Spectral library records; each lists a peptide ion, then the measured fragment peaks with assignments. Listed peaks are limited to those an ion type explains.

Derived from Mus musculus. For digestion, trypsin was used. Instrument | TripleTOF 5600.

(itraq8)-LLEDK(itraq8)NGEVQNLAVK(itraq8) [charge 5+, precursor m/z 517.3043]
102.05	9	Imm-E
390.30	12	a1
418.29	100	b1
451.31	65	y1
531.38	16	b2
538.34	22	y7^2
550.39	27	y2
621.42	15	y3
660.41	10	b3
775.44	13	b4
Probability: 90%

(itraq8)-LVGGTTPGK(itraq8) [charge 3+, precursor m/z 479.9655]
155.08	4	int(PG)
157.10	12	int(VG)
214.12	7	int(VGG)
303.20	21	y3^2
305.21	22	intact tag
390.30	17	a1
418.29	100	b1
451.31	29	y1
489.37	8	a2
508.33	67	y2
517.36	43	b2
574.38	15	b3
603.41	4	a4
605.39	55	y3
631.41	14	b4
688.43	6	y4-H2O
714.44	21	b5-H2O
732.45	8	b5
789.47	4	y5-H2O
815.49	5	b6-H2O
Probability: 99%

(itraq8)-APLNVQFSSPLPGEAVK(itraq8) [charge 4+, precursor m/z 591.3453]
155.08	16	int(PG)
157.10	5	int(SP-CO)
183.15	16	int(PL-CO)
185.09	3	int(SP)
186.12	4	int(NV-CO)
211.14	7	int(PL)
214.12	3	int(NV)
284.12	19	int(PGE)
325.19	15	int(PLN)
348.25	7	a1
376.25	100	b1
424.25	6	int(PLNV)
451.32	49	y1
454.23	3	int(PGEAV)
473.30	3	b2
550.38	15	y2
558.38	3	a3
586.38	16	b3
621.42	10	y3
700.43	42	b4
799.50	16	b5
807.48	6	y5
904.54	5	y6
927.56	9	b6
Probability: 99%